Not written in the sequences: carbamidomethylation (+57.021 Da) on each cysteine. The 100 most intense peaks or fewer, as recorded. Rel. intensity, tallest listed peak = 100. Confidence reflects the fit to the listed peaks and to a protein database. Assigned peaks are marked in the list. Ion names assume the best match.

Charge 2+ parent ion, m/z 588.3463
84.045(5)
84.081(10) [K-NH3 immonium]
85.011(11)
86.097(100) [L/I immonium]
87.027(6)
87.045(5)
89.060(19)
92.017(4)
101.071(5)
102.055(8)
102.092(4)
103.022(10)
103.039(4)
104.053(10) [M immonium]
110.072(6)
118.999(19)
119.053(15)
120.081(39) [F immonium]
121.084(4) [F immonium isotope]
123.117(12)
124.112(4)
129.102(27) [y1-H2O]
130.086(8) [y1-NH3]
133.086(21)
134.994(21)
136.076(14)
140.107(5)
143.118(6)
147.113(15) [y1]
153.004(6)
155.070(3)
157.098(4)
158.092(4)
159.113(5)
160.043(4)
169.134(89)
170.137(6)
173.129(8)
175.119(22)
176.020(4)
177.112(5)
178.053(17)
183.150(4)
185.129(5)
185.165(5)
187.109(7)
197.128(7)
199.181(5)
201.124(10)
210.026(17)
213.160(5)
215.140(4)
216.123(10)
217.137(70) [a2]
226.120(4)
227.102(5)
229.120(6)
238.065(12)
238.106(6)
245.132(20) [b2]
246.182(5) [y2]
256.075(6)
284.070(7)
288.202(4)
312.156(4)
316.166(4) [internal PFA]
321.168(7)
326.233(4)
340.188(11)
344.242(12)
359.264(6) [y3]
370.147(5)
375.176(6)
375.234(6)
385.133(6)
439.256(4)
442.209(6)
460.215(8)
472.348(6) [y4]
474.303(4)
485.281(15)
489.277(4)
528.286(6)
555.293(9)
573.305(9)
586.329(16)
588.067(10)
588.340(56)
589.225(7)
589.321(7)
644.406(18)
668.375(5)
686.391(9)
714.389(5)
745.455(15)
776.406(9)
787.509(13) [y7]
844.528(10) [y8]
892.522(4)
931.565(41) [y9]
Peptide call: LMSGPFALLVK
ID confidence: firm
Mods: none
Molecular formula: C56H94N12O13S
Bond coverage: 7 of 10
Protein: E3 ubiquitin-protein ligase TOM1 (TOM1, Q03280)
Residues the ladder does not order: L1-M2, P5-A7

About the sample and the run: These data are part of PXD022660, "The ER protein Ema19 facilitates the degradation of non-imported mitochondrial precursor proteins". Species listed for the study: Chlamydomonas reinhardtii and Saccharomyces cerevisiae. Experimental condition: material: cell lysate; medium: full medium with 2% glucose; extract: GFP-Trap co-immunoprecipitation, on-bead tryptic digest. Enzyme: trypsin. The mass spectrometer was Q Exactive HF. The peak lists were processed by MaxQuant, which moves fragments of known charge to their 1+ m/z.